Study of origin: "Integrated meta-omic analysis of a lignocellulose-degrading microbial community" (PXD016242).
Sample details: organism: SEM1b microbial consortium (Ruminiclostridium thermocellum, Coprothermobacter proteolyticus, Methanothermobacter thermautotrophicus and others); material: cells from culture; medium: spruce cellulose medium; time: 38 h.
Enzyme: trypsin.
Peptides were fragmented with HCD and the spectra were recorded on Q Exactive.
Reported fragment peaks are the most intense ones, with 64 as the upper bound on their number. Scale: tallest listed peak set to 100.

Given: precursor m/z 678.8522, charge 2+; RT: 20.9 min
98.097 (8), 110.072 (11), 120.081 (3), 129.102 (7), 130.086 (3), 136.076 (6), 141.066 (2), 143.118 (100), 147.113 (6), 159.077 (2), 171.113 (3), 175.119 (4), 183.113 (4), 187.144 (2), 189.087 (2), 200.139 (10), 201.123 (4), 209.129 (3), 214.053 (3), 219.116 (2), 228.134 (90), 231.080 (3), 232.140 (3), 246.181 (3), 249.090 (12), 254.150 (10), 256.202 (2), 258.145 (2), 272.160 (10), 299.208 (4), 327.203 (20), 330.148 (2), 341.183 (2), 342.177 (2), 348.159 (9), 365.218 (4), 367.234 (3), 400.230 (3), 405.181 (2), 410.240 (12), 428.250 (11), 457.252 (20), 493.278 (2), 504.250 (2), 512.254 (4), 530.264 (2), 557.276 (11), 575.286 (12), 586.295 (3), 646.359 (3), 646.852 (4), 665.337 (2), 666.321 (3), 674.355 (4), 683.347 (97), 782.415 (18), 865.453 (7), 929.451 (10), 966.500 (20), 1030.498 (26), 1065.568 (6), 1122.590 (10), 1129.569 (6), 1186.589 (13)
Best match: (cam)-IGVTM(ox)VPEGPAGR, probability 90%
Modified residues: carbamidomethylation on the N-terminus and oxidation on M5; Elemental formula: C57H97N17O19S; Error: +2.3 ppm; Intensity explained: 85%; Bonds covered: 11 of 12; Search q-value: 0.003; Protein's organism: Acetivibrio thermocellus; Neutral mass: 1355.690 Da; Order not shown by the fragments: P10-A11
Ion assignments:
| m/z | ion |
|---|---|
| 143.118 | a1 |
| 171.113 | b1 |
| 175.119 | y1 |
| 183.113 | internal VT-18 |
| 200.139 | a2 |
| 201.123 | internal VT |
| 228.134 | b2 |
| 231.080 | internal TM(ox)-18 |
| 232.140 | y2 |
| 249.090 | internal TM(ox) |
| 258.145 | internal GVT |
| 299.208 | a3 |
| 327.203 | b3 |
| 330.148 | internal VTM(ox)-18 |
| 342.177 | y7^2+ |
| 348.159 | internal VTM(ox) |
| 400.230 | y4 |
| 405.181 | internal GVTM(ox) |
| 410.240 | b4-18 |
| 428.250 | b4 |
| 457.252 | y5 |
| 557.276 | b5-18 |
| 575.286 | b5 |
| 586.295 | y6 |
| 646.359 | a6 |
| 646.852 | parent-64^2+ |
| 665.337 | y7-18 |
| 666.321 | y7-17 |
| 674.355 | b6 |
| 683.347 | y7 |
| 782.415 | y8 |
| 865.453 | y9-64 |
| 929.451 | y9 |
| 966.500 | y10-64 |
| 1030.498 | y10 |
| 1065.568 | y11-64 |
| 1122.590 | y12-64 |
| 1129.569 | y11 |
| 1186.589 | y12 |